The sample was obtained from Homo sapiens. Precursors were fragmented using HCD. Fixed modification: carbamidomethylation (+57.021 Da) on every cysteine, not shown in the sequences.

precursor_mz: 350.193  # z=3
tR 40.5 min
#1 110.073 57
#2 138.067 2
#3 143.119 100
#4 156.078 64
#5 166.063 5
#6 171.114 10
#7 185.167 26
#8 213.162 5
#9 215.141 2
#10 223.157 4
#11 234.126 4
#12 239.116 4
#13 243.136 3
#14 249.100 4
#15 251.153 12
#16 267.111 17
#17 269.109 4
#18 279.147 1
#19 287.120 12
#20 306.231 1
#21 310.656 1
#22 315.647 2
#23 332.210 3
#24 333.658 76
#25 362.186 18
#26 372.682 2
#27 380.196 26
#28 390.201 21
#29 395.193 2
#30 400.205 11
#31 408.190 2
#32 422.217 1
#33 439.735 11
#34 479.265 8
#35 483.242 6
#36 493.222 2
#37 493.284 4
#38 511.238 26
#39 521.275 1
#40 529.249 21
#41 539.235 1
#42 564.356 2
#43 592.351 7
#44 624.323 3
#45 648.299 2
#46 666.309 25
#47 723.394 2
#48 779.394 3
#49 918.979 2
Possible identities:
- GIVLHELMH	secure
Elemental formula: C47H77N13O12S | Source protein: Astacin-like metalloendopeptidase (ASTL, Q6HA08) | Position in protein: 178-186 | Measured neutral mass: 1047.557 Da | Residues whose order the peaks leave open: G1-I2
Identified fragments:
#1 110.073 57 = H immonium
#2 138.067 2 = y1-18
#3 143.119 100 = a2
#4 156.078 64 = y1
#5 166.063 5 = ?
#6 171.114 10 = b2
#7 185.167 26 = int(IV-28)
#8 213.162 5 = int(IV)
#9 215.141 2 = int(EL-28)
#10 223.157 4 = int(LH-28)
#11 234.126 4 = ?
#12 239.116 4 = int(HE-28)
#13 243.136 3 = int(EL)
#14 249.100 4 = int(HE-18)
#15 251.153 12 = int(LH)
#16 267.111 17 = int(HE)
#17 269.109 4 = y2-18
#18 279.147 1 = ?
#19 287.120 12 = y2
#20 306.231 1 = ?
#21 310.656 1 = ?
#22 315.647 2 = ?
#23 332.210 3 = ?
#24 333.658 76 = y5^2
#25 362.186 18 = int(LHE-18)
#26 372.682 2 = ?
#27 380.196 26 = int(LHE)
#28 390.201 21 = y6^2
#29 395.193 2 = ?
#30 400.205 11 = y3
#31 408.190 2 = ?
#32 422.217 1 = ?
#33 439.735 11 = y7^2
#34 479.265 8 = int(VLHE)
#35 483.242 6 = ?
#36 493.222 2 = ?
#37 493.284 4 = int(LHEL)
#38 511.238 26 = y4-18
#39 521.275 1 = ?
#40 529.249 21 = y4
#41 539.235 1 = ?
#42 564.356 2 = ?
#43 592.351 7 = ?
#44 624.323 3 = ?
#45 648.299 2 = y5-18
#46 666.309 25 = y5
#47 723.394 2 = ?
#48 779.394 3 = y6
#49 918.979 2 = ?